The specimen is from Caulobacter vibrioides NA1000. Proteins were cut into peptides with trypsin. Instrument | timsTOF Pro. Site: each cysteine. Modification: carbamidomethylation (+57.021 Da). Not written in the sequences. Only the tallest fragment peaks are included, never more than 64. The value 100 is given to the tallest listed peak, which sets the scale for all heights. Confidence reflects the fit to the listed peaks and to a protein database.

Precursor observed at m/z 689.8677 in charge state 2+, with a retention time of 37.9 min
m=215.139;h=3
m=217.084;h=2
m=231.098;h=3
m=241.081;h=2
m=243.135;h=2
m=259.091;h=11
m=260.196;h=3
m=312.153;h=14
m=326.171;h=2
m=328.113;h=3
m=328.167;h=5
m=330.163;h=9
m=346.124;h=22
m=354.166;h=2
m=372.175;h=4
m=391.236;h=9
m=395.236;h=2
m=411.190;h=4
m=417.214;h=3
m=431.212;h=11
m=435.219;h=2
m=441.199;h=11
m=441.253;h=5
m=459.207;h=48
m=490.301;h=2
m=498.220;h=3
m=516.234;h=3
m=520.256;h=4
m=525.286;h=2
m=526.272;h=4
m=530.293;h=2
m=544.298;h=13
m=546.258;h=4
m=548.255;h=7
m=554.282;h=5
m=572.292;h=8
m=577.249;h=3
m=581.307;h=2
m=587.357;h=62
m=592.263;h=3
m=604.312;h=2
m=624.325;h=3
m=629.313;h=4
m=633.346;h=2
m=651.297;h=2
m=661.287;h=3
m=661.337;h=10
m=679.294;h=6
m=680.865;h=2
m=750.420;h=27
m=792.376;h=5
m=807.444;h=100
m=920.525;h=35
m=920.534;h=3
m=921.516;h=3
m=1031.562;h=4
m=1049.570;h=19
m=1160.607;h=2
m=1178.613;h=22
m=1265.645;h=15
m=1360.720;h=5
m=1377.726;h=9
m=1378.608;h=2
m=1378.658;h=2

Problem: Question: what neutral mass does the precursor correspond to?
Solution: Neutral mass: 1377.721 Da; formula: (m/z − 1.00728) × 2.

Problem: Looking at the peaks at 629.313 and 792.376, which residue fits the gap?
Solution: Spacing 163.063 -> tyrosine (Y), residue mass 163.063.

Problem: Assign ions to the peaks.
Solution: internal-EI-CO 215.139, internal-SE 217.084, internal-EE-CO 231.098, internal-EE-H2O 241.081, internal-EI 243.135, internal-EE 259.091, y2 260.196, b3-H2O 312.153, internal-SEE-H2O 328.113, internal-PVM 328.167, b3 330.163, internal-SEE 346.124, internal-EEI-H2O 354.166, internal-EEI 372.175, y3 391.236, internal-GYPV 417.214, a4 431.212, b4-H2O 441.199, internal-PVMI 441.253, b4 459.207, y4 490.301, y9²⁺ 525.286, a5 544.298, b5-H2O 554.282, b5 572.292, y5 587.357, y11-H2O²⁺ 624.325, b6 629.313, prec-H2O²⁺ 680.865, y6 750.420, b7 792.376, y7 807.444, y8 920.525, y9-H2O 1031.562, y9 1049.570, y10-H2O 1160.607, y10 1178.613, y11 1265.645

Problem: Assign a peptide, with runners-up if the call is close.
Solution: ISEEIGYPVMIK (prob. 99%)

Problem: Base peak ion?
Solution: The ion observed at m/z 807.444 is y7. It represents the last 7 residues (GYPVMIK), charge 1+.